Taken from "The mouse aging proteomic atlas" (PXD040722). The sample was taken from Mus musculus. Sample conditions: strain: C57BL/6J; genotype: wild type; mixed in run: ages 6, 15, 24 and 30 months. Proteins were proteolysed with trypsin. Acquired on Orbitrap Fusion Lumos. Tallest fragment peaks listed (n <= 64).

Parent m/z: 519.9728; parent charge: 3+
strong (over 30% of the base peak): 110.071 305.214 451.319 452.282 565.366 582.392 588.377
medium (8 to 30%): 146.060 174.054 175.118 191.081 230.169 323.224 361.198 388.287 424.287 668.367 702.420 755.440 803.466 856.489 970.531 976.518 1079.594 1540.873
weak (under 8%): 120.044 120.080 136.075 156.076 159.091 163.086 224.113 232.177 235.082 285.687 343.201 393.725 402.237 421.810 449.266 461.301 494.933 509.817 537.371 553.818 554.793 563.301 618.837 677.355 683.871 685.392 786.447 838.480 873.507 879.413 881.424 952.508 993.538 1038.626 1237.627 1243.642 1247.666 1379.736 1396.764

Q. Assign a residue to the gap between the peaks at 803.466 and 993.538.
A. Observed difference: 190.072. Matching residue: tryptophan (W) with oxidation to kynurenine. Residue mass: 190.074.

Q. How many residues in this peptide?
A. It contains 7 residues.

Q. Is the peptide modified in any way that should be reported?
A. Yes. Modification(s): a TMTpro tag on the N-terminus, oxidation to kynurenine on W3 and a TMTpro tag on K7.

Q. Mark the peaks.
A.
451.319 → y1
588.377 → y2
702.420 → y3
803.466 → y4
402.237 → y4^2
993.538 → y5
553.818 → y6^2
452.282 → b1
565.366 → b2
755.440 → b3
856.489 → b4
970.531 → b5
685.392 → y3-NH3
343.201 → y3-NH3^2
786.447 → y4-NH3
393.725 → y4-NH3^2
976.518 → y5-NH3
838.480 → b4-H2O
424.287 → a1
537.371 → a2
110.071 → Imm-H
120.080 → Imm-F
159.091 → Imm-W
305.214 → cleaved tag

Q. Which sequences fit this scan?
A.
1) (+304.21)-FIW(+3.99)TNHK(+304.21) (confidence 90%)

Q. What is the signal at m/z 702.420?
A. You are looking at y3 at m/z 702.420, which corresponds to the last 3 residues (NHK), charge 1+.

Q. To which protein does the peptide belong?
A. NADH dehydrogenase [ubiquinone] 1 alpha subcomplex subunit 12 (Ndufa12, Q7TMF3), residues 108 to 114.